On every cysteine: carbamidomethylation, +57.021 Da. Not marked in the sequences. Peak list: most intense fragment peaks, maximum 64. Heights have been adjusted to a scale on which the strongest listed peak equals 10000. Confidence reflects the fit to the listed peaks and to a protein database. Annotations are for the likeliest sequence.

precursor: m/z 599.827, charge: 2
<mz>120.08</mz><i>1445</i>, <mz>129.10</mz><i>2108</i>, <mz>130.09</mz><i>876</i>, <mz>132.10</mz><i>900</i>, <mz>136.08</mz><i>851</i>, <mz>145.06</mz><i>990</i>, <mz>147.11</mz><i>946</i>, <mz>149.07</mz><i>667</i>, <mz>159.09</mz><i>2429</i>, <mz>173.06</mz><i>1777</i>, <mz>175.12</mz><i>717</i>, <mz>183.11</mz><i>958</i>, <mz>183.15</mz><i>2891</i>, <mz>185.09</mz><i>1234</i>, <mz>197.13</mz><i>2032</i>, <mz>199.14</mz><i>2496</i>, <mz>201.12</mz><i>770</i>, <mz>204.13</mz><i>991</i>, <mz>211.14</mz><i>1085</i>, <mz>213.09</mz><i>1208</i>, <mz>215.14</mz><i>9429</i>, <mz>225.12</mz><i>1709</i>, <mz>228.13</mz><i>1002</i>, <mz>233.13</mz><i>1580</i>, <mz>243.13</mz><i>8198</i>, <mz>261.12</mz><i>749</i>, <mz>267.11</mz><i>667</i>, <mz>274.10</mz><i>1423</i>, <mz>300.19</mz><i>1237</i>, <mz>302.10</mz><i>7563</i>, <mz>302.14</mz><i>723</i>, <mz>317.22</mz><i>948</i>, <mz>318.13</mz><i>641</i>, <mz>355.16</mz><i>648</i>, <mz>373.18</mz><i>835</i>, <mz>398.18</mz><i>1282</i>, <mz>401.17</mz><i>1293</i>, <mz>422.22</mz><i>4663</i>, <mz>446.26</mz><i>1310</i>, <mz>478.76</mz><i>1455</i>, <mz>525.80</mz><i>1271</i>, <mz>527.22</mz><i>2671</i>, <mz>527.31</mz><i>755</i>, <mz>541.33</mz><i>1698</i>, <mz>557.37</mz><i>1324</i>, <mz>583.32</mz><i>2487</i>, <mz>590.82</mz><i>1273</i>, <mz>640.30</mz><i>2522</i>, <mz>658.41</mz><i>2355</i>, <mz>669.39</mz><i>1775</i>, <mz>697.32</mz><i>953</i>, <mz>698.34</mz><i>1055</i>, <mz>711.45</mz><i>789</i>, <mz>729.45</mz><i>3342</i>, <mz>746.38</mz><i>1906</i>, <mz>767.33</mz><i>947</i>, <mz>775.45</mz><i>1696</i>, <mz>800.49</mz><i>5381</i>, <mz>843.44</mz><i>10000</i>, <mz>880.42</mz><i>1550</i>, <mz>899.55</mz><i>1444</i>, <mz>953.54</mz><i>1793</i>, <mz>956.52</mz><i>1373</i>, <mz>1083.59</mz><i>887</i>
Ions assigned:
129.10 → y1-H2O
130.09 → y1-NH3
136.08 → immonium Y
147.11 → y1
204.13 → y2
215.14 → a2
225.12 → b2-H2O
243.13 → b2
300.19 → y3-NH3
317.22 → y3
398.18 → internal-PYH
422.22 → y7^2
446.26 → y4
478.76 → y8^2
527.22 → internal-PYHE
583.32 → y5
590.82 → p-H2O^2
746.38 → y6
843.44 → y7
956.52 → y8
Candidate: ELLPYHELGK [99%]
Elemental formula: C56H87N13O16
Calculated monoisotopic mass: 1197.6394 Da
Share of listed intensity explained: 44%
Protein's organism: Escherichia coli
Peptide ends: one end was not made by the enzyme
Residues whose order the peaks leave open: E1-L2

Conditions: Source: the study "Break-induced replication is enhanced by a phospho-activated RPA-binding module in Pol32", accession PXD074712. The study's record names Escherichia coli and Saccharomyces cerevisiae. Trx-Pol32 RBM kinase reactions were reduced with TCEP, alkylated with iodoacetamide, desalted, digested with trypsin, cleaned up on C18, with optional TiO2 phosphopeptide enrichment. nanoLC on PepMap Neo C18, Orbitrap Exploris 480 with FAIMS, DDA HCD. Sample details: material: recombinant Trx-Pol32 RBM (aa 248-264) fusion protein expressed in E. coli; treatment: in vitro kinase reaction with TAP-tagged Rim11. The digesting enzyme was trypsin. Fragment spectra were generated by HCD and measured on Orbitrap Exploris 480.